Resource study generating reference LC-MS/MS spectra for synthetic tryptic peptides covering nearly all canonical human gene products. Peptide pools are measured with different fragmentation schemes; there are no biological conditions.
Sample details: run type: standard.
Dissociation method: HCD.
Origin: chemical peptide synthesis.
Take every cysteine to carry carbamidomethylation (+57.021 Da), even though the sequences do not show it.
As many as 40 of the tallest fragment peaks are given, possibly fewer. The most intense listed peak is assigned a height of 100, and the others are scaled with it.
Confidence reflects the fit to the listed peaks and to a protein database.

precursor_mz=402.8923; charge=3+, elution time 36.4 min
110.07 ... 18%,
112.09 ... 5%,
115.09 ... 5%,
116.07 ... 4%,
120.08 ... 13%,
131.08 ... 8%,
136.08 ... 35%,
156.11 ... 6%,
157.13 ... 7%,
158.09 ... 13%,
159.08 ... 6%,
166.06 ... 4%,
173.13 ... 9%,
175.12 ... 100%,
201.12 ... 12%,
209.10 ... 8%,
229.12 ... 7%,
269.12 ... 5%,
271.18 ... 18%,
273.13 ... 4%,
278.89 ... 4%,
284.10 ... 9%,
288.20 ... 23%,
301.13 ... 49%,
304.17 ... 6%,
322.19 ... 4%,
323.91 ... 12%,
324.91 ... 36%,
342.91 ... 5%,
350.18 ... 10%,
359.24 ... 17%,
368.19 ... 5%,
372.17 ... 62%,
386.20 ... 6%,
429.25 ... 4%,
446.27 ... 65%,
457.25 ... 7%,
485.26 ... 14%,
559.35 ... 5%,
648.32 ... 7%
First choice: YHALYISALR (very high)
PTMs: none; Formula: C57H87N15O14; Mass error: -0.5 ppm; Matched intensity: 74%; Bonds covered: 7 of 9; Residues the ladder does not order: Y1-H2, L4-Y5
Marked peaks: 175.12 (y1) | 288.20 (y2) | 359.24 (y3) | 446.27 (y4) | 559.35 (y5) | 301.13 (b2) | 372.17 (b3) | 648.32 (b5) | 158.09 (y1-NH3) | 271.18 (y2-NH3) | 273.13 (a2) | 131.08 (int(SA-CO)) | 159.08 (int(SA)) | 173.13 (int(IS-CO)) | 201.12 (int(IS)) | 209.10 (int(HA)) | 322.19 (int(HAL)) | 110.07 (immonium H) | 112.09 (immonium R-NH3) | 136.08 (immonium Y)